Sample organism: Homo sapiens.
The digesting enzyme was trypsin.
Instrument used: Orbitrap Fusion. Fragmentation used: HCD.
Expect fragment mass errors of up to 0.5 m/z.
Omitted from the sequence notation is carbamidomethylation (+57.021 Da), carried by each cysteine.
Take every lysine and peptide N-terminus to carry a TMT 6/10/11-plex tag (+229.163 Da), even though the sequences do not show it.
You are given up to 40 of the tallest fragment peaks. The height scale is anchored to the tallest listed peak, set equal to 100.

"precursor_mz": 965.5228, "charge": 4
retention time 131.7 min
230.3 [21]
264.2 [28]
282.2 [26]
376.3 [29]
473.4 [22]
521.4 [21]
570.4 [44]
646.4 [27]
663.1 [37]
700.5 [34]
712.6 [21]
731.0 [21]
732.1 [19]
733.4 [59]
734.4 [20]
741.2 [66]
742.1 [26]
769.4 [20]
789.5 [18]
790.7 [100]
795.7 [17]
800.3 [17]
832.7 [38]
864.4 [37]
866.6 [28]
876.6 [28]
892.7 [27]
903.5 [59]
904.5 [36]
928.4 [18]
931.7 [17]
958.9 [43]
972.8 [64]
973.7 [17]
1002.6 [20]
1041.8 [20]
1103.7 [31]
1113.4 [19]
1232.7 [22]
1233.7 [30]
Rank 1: LKPPFPADVGVFGCPTTVANVETVAVSPTICR as its M+1 isotope 0.85
Explained intensity: 63% | Protein match: NADH dehydrogenase [ubiquinone] flavoprotein 1, mitochondrial (NDUFV1, P49821) | Location: 225-256 | Observed mass: 3858.062 Da (M+1 peak) | Order not shown by the fragments: L1-K2, P3-F5, P6-D8, P15-V21, P28-R32
Annotation: b5(2+) 521.4 | y5 646.4 | b8(2+) 663.1 | b2 700.5 | b9(2+) 712.6 | y6 733.4 | y6 13C 734.4 | b10(2+) 741.2 | b11(2+) 790.7 | y7 832.7 | b12(2+) 864.4 | b4-H2O 876.6 | b13(2+) 892.7 | y8 903.5 | y8 13C 904.5 | b14(2+) 972.8 | y9 1002.6 | b5 1041.8 | y10 1103.7 | b17-H2O(2+) 1113.4 | y11 1232.7